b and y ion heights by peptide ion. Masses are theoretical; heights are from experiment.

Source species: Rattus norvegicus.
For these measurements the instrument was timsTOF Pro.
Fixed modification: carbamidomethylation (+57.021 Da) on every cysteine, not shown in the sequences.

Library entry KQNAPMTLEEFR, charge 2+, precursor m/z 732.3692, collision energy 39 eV
1) 322.187(48.8) <y2>
2) 442.241(91.2) <b4>
3) 451.230(43.2) <y3>
4) 580.273(42.4) <y4>
5) 693.357(53.6) <y5>
6) 794.404(29.6) <y6>
7) 884.466(48.0) <b8>
8) 925.445(23.2) <y7>
9) 1022.498(100.0) <y8>
10) 1093.535(24.0) <y9>
11) 1142.551(79.2) <b10>
12) 1207.578(23.2) <y10>
13) 1335.636(28.0) <y11>

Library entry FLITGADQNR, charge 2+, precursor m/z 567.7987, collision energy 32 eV
1) 261.160(65.7) <b2>
2) 374.244(34.3) <b3>
3) 417.220(37.8) <y3>
4) 475.292(26.2) <b4>
5) 532.247(41.3) <y4>
6) 532.313(32.0) <b5>
7) 603.284(32.0) <y5>
8) 660.306(62.2) <y6>
9) 761.354(70.4) <y7>
10) 874.438(100.0) <y8>

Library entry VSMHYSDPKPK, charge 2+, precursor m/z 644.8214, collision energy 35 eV
1) 244.166(100.0) <y2>
2) 455.207(53.9) <b4>
3) 469.313(93.4) <y4>
4) 618.270(57.1) <b5>
5) 671.372(62.6) <y6>
6) 705.302(13.2) <b6>
7) 820.329(48.3) <b7>
8) 834.436(76.9) <y7>

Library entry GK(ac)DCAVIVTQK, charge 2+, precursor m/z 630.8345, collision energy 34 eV
1) 228.134(36.3) <b2>
2) 275.171(21.2) <y2>
3) 343.161(50.6) <b3>
4) 376.219(57.5) <y3>
5) 475.287(79.5) <y4>
6) 503.192(20.5) <b4>
7) 574.229(43.2) <b5>
8) 588.372(62.5) <y5>
9) 673.297(25.5) <b6>
10) 687.440(43.2) <y6>
11) 758.477(51.4) <y7>
12) 786.381(33.6) <b7>
13) 885.450(9.6) <b8>
14) 918.508(39.0) <y8>
15) 986.498(17.8) <b9>
16) 1033.535(100.0) <y9>
17) 1114.556(13.9) <b10>

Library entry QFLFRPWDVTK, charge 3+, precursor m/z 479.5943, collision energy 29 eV
1) 248.160(69.8) <y2>
2) 347.229(41.0) <y3>
3) 373.198(57.6) <y6(2+)>
4) 451.248(82.7) <y7(2+)>
5) 462.256(54.7) <y4>
6) 524.782(100.0) <y8(2+)>
7) 581.324(98.6) <y9(2+)>
8) 654.859(47.5) <y10(2+)>
9) 745.388(39.6) <y6>
10) 901.489(6.5) <y7>

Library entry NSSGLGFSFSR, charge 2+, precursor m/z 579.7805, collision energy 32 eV
1) 346.136(50.0) <b4>
2) 496.251(27.3) <y4>
3) 643.320(43.2) <y5>
4) 663.310(40.9) <b7>
5) 700.341(100.0) <y6>
6) 813.425(40.2) <y7>
7) 870.447(51.5) <y8>
8) 957.479(30.3) <y9>
9) 1044.511(13.6) <y10>

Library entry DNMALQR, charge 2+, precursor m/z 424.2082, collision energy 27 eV
1) 230.077(7.0) <b2>
2) 303.178(19.3) <y2>
3) 361.118(14.7) <b3>
4) 416.262(62.2) <y3>
5) 432.155(8.7) <b4>
6) 487.299(100.0) <y4>
7) 618.339(67.2) <y5>
8) 732.382(8.3) <y6>

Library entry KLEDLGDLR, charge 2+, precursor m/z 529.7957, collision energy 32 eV
1) 288.203(37.9) <y2>
2) 403.230(30.8) <y3>
3) 460.251(43.9) <y4>
4) 573.336(100.0) <y5>
5) 688.362(33.5) <y6>
6) 771.388(24.2) <b7>
7) 817.405(61.0) <y7>
8) 884.472(28.6) <b8>
9) 930.489(57.7) <y8>

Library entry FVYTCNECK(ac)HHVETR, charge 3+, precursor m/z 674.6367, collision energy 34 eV
1) 247.144(10.3) <b2>
2) 276.167(10.1) <y2>
3) 321.172(3.5) <y5(2+)>
4) 389.701(4.0) <y6(2+)>
5) 405.209(7.8) <y3>
6) 410.207(7.0) <b3>
7) 474.754(3.0) <y7(2+)>
8) 504.278(7.1) <y4>
9) 511.255(6.2) <b4>
10) 554.769(14.8) <y8(2+)>
11) 619.291(12.9) <y9(2+)>
12) 622.757(3.3) <b9(2+)>
13) 641.337(13.5) <y5>
14) 671.286(3.6) <b5>
15) 676.312(27.4) <y10(2+)>
16) 691.287(1.7) <b10(2+)>
17) 756.328(35.7) <y11(2+)>
18) 759.816(3.9) <b11(2+)>
19) 778.395(10.4) <y6>
20) 785.329(1.9) <b6>
21) 806.851(59.8) <y12(2+)>
22) 809.350(2.7) <b12(2+)>
23) 873.872(5.5) <b13(2+)>
24) 888.383(100.0) <y13(2+)>
25) 914.371(2.8) <b7>
26) 924.396(2.2) <b14(2+)>
27) 937.917(11.6) <y14(2+)>
28) 948.501(7.5) <y7>
29) 1074.402(0.5) <b8>
30) 1108.532(2.2) <y8>
31) 1237.574(0.7) <y9>
32) 1244.507(1.0) <b9>
33) 1351.617(1.7) <y10>
34) 1511.648(0.9) <y11>
35) 1612.695(0.7) <y12>

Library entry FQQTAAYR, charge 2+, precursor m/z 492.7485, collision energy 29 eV
1) 276.134(18.6) <b2>
2) 338.182(24.9) <y2>
3) 404.193(19.1) <b3>
4) 409.219(22.0) <y3>
5) 480.257(18.1) <y4>
6) 505.241(13.2) <b4>
7) 576.278(15.9) <b5>
8) 581.304(57.7) <y5>
9) 709.363(100.0) <y6>
10) 837.421(14.9) <y7>

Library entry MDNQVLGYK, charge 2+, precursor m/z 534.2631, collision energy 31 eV
1) 247.075(57.8) <b2>
2) 310.176(55.5) <y2>
3) 361.118(100.0) <b3>
4) 367.198(45.1) <y3>
5) 480.282(50.9) <y4>
6) 489.176(36.4) <b4>
7) 579.350(81.5) <y5>
8) 588.245(26.0) <b5>
9) 701.329(38.2) <b6>
10) 707.409(32.4) <y6>
11) 758.350(22.5) <b7>
12) 821.452(24.9) <y7>
13) 921.413(31.2) <b8>
14) 936.479(53.8) <y8>

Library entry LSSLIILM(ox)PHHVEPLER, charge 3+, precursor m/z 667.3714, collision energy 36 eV
1) 288.155(51.0) <b3>
2) 401.239(46.4) <b4>
3) 440.238(29.2) <y7(2+)>
4) 514.298(58.9) <y4>
5) 514.324(32.4) <b5>
6) 557.294(100.0) <y9(2+)>
7) 627.408(23.8) <b6>
8) 630.811(74.9) <y10(2+)>
9) 687.353(52.3) <y11(2+)>
10) 742.409(31.8) <y6>
11) 743.895(58.9) <y12(2+)>
12) 743.908(41.7) <b13(2+)>
13) 800.437(94.0) <y13(2+)>
14) 856.979(23.8) <y14(2+)>
15) 879.468(24.5) <y7>
16) 900.495(32.4) <y15(2+)>
17) 944.011(58.9) <y16(2+)>
18) 1113.580(40.4) <y9>
19) 1260.615(31.1) <y10>

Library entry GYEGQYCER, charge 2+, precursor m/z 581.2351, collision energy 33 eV
1) 464.192(100.0) <y3>
2) 627.255(83.8) <y4>
3) 698.278(97.1) <b6>
4) 755.314(32.3) <y5>
5) 812.336(92.6) <y6>
6) 941.378(100.0) <y7>

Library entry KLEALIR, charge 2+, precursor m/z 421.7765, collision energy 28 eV
1) 242.186(7.5) <b2>
2) 288.203(6.6) <y2>
3) 371.229(16.0) <b3>
4) 401.287(16.6) <y3>
5) 472.324(23.1) <y4>
6) 555.350(12.7) <b5>
7) 601.367(100.0) <y5>
8) 668.434(11.7) <b6>
9) 714.451(45.8) <y6>